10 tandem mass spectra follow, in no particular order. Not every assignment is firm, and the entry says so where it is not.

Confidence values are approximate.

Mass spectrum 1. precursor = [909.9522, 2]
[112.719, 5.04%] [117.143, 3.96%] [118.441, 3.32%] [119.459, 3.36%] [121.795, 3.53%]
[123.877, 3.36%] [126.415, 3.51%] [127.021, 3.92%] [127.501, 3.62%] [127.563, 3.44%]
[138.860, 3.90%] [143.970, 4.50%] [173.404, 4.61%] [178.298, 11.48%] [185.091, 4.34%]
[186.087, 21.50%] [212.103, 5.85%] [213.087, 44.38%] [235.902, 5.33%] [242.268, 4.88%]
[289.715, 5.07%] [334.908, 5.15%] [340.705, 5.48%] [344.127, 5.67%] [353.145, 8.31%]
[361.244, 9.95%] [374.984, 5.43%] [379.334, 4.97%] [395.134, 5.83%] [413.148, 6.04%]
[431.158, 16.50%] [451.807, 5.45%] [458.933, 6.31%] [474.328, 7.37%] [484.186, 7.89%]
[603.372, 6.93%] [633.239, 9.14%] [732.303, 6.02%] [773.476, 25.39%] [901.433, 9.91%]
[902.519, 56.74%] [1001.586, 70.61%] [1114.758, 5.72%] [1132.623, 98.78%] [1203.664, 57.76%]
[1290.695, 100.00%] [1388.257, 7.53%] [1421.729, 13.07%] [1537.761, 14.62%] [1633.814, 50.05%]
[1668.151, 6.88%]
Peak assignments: y10 = 1132.623 | y9 = 1001.586 | y11 = 1203.664 | y8 = 902.519 | y15 = 1633.814 | int PD = 213.087 | y7 = 773.476 | b2 = 186.087 | int PDM(ox)A = 431.158 | y13 = 1421.729 | y3 = 361.244 | prec-17^2+ = 901.433 | int PDM(ox)AAM = 633.239 | y4 = 474.328 | y5 = 603.372 | int NP = 212.103 | int PD-28 = 185.091
Proposed sequence: ANPDM(ox)AAMVEGIELTLK, firm

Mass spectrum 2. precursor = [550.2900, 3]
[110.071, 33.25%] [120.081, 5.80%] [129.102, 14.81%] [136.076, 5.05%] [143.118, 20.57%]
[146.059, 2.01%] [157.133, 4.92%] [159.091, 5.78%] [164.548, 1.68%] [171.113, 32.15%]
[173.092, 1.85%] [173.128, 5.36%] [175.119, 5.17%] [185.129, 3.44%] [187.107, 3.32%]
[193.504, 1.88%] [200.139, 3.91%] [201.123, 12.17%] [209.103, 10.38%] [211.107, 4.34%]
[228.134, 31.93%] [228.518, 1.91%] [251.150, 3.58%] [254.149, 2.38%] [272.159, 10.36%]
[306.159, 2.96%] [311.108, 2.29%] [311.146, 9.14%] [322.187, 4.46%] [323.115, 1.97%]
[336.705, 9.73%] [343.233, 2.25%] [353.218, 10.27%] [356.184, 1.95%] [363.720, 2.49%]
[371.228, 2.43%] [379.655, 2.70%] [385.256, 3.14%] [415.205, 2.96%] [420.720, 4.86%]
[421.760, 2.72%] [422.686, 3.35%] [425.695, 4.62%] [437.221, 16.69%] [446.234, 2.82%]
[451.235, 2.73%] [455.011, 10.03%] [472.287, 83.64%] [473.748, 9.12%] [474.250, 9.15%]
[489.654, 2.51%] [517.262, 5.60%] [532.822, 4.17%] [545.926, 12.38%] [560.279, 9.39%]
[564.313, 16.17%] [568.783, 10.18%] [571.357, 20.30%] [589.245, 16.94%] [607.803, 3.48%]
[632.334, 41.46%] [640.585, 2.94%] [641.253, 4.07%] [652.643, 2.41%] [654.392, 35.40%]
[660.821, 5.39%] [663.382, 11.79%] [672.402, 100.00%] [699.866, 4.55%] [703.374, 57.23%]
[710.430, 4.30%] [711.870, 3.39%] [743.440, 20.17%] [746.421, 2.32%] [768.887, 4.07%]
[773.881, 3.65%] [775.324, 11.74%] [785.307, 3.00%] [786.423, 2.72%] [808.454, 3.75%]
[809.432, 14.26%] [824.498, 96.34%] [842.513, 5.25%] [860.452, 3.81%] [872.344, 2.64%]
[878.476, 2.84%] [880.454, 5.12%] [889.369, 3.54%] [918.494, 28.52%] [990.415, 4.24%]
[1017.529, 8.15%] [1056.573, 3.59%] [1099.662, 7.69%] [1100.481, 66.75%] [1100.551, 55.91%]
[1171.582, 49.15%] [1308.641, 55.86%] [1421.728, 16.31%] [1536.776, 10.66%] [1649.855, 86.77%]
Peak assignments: y7 = 703.374 | y10 = 1100.551 | y12 = 1308.641 | y11 = 1171.582 | y6 = 632.334 | imm. H = 110.071 | b2 = 228.134 | y13 = 1421.728 | b7 = 809.432 | b8^2+ isotope = 474.250 | b8^2+ = 473.748 | b9 = 1017.529 | y1 = 175.119 | imm. Y = 136.076 | y8^2+ = 420.720 | int IHA = 322.187 | b2-17 = 211.107 | a2 = 200.139 | y4 = 446.234
Proposed sequence: INIHAPYHASVEAAR, firm

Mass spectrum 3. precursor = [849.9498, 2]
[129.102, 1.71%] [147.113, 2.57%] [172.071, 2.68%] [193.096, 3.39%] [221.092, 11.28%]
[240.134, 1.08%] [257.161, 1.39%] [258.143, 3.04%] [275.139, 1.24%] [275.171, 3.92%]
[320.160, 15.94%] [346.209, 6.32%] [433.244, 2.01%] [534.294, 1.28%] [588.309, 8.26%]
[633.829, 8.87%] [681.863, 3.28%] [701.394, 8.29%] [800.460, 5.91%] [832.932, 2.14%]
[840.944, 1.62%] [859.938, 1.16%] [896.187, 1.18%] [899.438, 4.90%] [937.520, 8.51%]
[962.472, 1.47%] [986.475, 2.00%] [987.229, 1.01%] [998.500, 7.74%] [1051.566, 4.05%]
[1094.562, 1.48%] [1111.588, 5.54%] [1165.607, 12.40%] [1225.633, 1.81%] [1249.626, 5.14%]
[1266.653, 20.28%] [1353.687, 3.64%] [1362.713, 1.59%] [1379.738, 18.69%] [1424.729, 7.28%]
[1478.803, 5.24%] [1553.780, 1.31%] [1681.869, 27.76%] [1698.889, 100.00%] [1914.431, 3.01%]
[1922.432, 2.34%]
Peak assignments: prec = 1698.889 | y11 = 1266.653 | y12 = 1379.738 | b3 = 320.160 | y10 = 1165.607 | b2 = 221.092 | y11^2+ = 633.829 | y8 = 937.520 | y6 = 701.394 | y5 = 588.309 | b9 = 998.500 | b13 = 1424.729 | y3 = 346.209 | y7 = 800.460 | b10 = 1111.588 | y13 = 1478.803 | y11-17 = 1249.626 | b8 = 899.438 | y9 = 1051.566 | y2 = 275.171 | b12 = 1353.687 | a2 = 193.096 | y12-17^2+ = 681.863 | y2-17 = 258.143 | y1 = 147.113 | b4 = 433.244 | b11 = 1225.633 | y1-18 = 129.102 | prec-18^2+ = 840.944 | y12-17 = 1362.713 | b10-17 = 1094.562 | y2-18 = 257.161 | b5 = 534.294
Proposed sequence: GYVLTNNHVINQAQK, firm

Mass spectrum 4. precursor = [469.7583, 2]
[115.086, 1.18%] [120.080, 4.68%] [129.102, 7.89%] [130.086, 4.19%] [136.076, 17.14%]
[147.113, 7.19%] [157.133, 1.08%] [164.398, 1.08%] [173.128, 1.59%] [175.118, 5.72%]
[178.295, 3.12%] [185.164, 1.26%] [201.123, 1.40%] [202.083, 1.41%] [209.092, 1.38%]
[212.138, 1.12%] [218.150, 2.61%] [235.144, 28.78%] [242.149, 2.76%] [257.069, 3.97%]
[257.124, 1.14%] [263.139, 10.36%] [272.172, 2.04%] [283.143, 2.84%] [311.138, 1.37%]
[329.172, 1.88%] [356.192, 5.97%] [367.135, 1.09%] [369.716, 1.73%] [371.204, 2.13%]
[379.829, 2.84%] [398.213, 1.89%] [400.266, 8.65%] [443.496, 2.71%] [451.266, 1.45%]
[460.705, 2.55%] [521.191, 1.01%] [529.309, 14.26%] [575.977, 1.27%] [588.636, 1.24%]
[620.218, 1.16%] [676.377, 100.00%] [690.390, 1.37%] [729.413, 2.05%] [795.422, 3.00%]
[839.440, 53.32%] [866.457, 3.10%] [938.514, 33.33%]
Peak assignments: y5 = 676.377 | y6 = 839.440 | prec = 938.514 | a2 = 235.144 | imm. Y = 136.076 | y4 = 529.309 | b2 = 263.139 | y3 = 400.266 | y1 = 175.118 | imm. F = 120.080 | int YF-28 = 283.143 | y2 = 272.172 | int YF = 311.138
Proposed sequence: VYFEKPR, firm

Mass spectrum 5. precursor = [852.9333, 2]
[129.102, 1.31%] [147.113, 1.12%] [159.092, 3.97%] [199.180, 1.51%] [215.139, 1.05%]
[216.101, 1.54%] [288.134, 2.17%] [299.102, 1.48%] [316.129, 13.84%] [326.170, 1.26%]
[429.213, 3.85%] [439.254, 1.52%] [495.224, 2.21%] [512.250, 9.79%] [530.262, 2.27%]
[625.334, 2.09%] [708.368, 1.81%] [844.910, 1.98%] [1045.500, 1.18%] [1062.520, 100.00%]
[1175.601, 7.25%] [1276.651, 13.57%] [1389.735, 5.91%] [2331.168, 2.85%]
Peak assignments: y9 = 1062.520 | b2 = 316.129 | y11 = 1276.651 | b4-18 = 512.250 | y10 = 1175.601 | y12 = 1389.735 | imm. W = 159.092 | b3 = 429.213 | b4 = 530.262 | a2 = 288.134 | b5-18 = 625.334 | y6 = 708.368 | y9-17 = 1045.500 | int LT = 215.139
Proposed sequence: WELTIPQELAYGER, good

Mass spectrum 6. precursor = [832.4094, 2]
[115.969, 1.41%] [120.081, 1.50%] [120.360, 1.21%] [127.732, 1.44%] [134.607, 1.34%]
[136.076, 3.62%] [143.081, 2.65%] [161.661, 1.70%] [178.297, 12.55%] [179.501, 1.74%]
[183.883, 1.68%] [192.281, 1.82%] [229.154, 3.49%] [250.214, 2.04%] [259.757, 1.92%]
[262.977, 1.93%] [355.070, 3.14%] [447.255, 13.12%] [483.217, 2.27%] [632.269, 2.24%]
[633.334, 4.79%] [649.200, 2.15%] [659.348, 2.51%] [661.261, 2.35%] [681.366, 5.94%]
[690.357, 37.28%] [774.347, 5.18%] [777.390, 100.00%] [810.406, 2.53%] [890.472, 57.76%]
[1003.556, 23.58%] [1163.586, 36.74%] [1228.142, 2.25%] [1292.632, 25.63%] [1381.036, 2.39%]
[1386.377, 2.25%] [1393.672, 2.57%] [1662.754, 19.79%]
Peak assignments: y8 = 890.472 | y9 = 1003.556 | b7 = 774.347 | imm. Y = 136.076 | y2-17 = 229.154 | b6 = 661.261
Proposed sequence: SSYHADLQAKGMEVK, tentative

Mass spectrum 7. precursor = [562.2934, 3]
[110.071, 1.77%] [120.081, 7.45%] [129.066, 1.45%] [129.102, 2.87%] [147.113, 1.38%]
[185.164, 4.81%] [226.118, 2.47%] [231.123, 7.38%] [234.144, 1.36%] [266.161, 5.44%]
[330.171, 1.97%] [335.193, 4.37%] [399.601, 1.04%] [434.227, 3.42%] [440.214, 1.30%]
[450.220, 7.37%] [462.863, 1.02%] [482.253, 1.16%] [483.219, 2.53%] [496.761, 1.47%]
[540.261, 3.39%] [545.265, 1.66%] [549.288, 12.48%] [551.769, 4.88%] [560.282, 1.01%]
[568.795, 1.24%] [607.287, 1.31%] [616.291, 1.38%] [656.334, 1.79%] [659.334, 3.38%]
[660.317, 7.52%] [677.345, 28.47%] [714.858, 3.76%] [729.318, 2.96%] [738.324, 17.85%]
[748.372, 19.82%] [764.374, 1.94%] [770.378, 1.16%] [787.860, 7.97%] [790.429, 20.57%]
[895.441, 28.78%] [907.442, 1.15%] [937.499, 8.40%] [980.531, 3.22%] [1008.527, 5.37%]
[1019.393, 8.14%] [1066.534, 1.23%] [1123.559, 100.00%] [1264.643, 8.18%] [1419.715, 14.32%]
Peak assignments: b7 = 895.441 | y6 = 677.345 | y7 = 790.429 | b6 = 748.372 | y12 = 1419.715 | y5 = 549.288 | y8 = 937.499 | y6-17 = 660.317 | imm. F = 120.081 | y4 = 450.220 | b2 = 266.161 | b8 = 1008.527 | y3 = 335.193 | y6-18 = 659.334 | a8 = 980.531 | y1-18 = 129.102 | int PQQE = 483.219 | int PQ = 226.118 | y6-18^2+ = 330.171 | imm. H = 110.071 | y1 = 147.113 | y2 = 234.144 | b9^2+ = 568.795 | y9 = 1066.534 | y13-17^2+ = 770.378 | b9-17^2+ = 560.282
Proposed sequence: KHPQQEFLQVDTSK, firm

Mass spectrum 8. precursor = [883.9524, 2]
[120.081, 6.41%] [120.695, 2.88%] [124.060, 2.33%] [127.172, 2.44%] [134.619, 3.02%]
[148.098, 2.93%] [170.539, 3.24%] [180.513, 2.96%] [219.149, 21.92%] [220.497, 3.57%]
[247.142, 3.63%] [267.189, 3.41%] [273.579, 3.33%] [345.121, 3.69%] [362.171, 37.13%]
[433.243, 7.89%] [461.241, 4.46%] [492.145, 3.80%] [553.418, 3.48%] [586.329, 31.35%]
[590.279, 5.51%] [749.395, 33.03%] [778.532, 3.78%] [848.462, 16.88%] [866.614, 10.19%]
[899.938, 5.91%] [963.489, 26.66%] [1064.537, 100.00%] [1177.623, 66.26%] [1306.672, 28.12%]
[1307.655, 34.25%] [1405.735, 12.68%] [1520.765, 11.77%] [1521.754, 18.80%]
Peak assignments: y9 = 1064.537 | y10 = 1177.623 | b3 = 362.171 | y6 = 749.395 | y5 = 586.329 | y11 = 1306.672 | y8 = 963.489 | a2 = 219.149 | y7 = 848.462 | y12 = 1405.735 | y13 = 1520.765 | a4 = 433.243 | imm. F = 120.081 | b5 = 590.279 | b4 = 461.241 | b2 = 247.142
Proposed sequence: FVDVEITDVYPNSLR, firm

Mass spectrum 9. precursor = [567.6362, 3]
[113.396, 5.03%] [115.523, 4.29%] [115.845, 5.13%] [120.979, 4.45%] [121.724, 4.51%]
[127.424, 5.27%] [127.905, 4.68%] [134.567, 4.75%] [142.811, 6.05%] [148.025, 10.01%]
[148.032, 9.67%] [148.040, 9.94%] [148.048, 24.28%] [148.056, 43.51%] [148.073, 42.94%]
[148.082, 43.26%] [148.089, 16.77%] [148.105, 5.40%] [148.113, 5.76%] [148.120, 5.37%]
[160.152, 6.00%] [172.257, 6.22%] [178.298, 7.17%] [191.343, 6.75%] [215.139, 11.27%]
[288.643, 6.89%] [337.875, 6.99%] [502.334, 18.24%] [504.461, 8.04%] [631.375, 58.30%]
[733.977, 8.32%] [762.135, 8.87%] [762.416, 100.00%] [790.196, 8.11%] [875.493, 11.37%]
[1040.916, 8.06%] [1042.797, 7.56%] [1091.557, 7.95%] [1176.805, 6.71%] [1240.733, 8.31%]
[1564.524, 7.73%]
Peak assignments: y6 = 762.416 | y5 = 631.375 | y4 = 502.334 | y7 = 875.493 | b2 = 215.139
Proposed sequence: LTAFEYTIMETLIR, good

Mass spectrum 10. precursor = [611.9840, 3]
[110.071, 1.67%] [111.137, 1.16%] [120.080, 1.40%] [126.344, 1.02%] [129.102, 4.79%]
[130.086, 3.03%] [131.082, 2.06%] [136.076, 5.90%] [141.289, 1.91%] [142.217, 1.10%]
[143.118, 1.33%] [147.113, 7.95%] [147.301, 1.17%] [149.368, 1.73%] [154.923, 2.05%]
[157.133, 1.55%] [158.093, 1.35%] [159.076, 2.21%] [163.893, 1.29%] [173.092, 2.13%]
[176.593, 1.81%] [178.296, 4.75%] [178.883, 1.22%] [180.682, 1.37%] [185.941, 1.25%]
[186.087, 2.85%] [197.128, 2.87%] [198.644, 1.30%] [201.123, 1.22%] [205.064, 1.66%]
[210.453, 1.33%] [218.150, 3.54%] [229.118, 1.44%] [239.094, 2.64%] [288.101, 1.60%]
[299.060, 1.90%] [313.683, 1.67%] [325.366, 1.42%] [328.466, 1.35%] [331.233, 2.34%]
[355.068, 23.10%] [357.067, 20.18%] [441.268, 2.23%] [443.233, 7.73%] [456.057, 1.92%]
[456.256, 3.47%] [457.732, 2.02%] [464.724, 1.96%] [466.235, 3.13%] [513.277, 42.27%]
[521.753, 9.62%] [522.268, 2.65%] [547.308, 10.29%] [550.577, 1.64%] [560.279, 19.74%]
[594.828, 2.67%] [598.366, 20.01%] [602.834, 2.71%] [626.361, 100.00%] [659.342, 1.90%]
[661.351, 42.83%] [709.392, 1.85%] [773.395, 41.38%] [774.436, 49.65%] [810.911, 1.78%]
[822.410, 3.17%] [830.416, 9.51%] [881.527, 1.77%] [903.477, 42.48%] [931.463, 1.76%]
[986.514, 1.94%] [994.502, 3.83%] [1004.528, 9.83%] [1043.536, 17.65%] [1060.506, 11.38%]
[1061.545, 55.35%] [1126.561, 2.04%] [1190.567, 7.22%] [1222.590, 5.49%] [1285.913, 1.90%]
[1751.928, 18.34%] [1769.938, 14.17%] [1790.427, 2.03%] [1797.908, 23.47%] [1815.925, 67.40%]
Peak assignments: b6 = 626.361 | y10 = 1061.545 | y7 = 774.436 | y6 = 661.351 | y8 = 903.477 | b5 = 513.277 | b7 = 773.395 | a6 = 598.366 | y10-18 = 1043.536 | b10 = 1060.506 | y5 = 547.308 | y9 = 1004.528 | b10-18^2+ = 521.753 | b8 = 830.416 | y1 = 147.113 | y8-18^2+ = 443.233 | y11-18 = 1190.567 | y1-18 = 129.102 | y2 = 218.150 | b4 = 456.256 | b9^2+ = 466.235 | y1-17 = 130.086 | y10-18^2+ = 522.268 | y3 = 331.233 | int GT = 159.076 | int GT-28 = 131.082 | y9-18 = 986.514 | y15^2+ = 810.911 | b9 = 931.463 | b6^2+ = 313.683 | int M(ox)G = 205.064 | y2-17 = 201.123
Proposed sequence: RGELGIM(ox)GTELNSELAK, firm

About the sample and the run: Peptides were generated by digestion with trypsin. MS instrument: Orbitrap Fusion Lumos. Multiply charged fragments may be listed at their singly charged m/z, since the data were charge-deconvoluted.